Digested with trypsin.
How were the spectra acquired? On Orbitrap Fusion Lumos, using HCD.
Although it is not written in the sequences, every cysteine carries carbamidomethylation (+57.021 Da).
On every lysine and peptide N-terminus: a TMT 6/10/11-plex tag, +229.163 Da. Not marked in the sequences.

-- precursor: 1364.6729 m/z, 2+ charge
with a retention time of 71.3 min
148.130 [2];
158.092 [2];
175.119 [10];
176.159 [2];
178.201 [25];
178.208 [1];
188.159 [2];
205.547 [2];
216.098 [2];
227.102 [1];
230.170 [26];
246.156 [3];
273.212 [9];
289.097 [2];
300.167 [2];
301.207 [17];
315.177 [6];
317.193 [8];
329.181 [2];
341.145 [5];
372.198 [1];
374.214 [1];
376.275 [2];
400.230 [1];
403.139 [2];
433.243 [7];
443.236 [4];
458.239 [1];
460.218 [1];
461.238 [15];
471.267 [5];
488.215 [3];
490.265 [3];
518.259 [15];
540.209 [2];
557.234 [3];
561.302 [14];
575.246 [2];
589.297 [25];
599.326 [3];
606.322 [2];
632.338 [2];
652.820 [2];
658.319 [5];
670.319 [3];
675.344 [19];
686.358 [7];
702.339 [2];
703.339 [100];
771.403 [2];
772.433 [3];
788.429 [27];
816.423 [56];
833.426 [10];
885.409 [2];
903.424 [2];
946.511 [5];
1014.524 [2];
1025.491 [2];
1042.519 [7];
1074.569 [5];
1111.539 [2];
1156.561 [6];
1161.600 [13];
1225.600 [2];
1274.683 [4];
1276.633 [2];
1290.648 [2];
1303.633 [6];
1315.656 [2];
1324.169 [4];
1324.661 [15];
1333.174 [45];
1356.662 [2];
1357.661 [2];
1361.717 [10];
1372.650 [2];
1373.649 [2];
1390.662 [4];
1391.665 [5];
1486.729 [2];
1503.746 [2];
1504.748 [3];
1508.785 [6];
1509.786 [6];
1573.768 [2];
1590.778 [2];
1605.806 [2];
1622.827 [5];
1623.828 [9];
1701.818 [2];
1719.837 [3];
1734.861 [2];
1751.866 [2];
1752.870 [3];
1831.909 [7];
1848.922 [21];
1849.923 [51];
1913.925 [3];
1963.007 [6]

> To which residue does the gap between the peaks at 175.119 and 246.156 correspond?
The spacing comes out at 71.037. That corresponds to alanine (A), residue mass 71.037.

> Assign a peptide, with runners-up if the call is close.
* ACGANLPENFSISQIFSQAM(ox)AAR | 99%

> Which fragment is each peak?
{"158.092": "y1-NH3", "175.119": "y1", "216.098": "internal SQ", "227.102": "internal PE", "230.170": "tag ion", "246.156": "y2", "273.212": "a1", "289.097": "internal CGA", "300.167": "y3-NH3", "301.207": "b1", "317.193": "y3", "329.181": "internal ISQ", "341.145": "internal PEN", "400.230": "y4-CH4SO", "403.139": "internal CGAN", "433.243": "a2", "461.238": "b2", "471.267": "y5-CH4SO", "488.215": "internal PENF", "490.265": "a3", "518.259": "b3", "561.302": "a4", "575.246": "internal PENFS", "589.297": "b4", "599.326": "y6-CH4SO", "675.344": "a5", "686.358": "y7-CH4SO", "703.339": "b5", "788.429": "a6", "816.423": "b6", "833.426": "y8-CH4SO", "946.511": "y9-CH4SO", "1014.524": "a8", "1025.491": "b8-NH3", "1042.519": "b8", "1074.569": "y10-CH4SO", "1156.561": "b9", "1161.600": "y11-CH4SO", "1225.600": "y11", "1274.683": "y12-CH4SO", "1303.633": "b10", "1361.717": "y13-CH4SO", "1372.650": "b11-H2O", "1373.649": "b11-H2O 13C", "1390.662": "b11", "1391.665": "b11 13C", "1486.729": "b12-NH3", "1503.746": "b12", "1504.748": "b12 13C", "1508.785": "y14-CH4SO", "1509.786": "y14-CH4SO 13C", "1590.778": "b13", "1622.827": "y15-CH4SO", "1623.828": "y15-CH4SO 13C", "1701.818": "b14-NH3", "1751.866": "y16-CH4SO", "1752.870": "y16-CH4SO 13C", "1831.909": "b15", "1848.922": "y17-CH4SO"}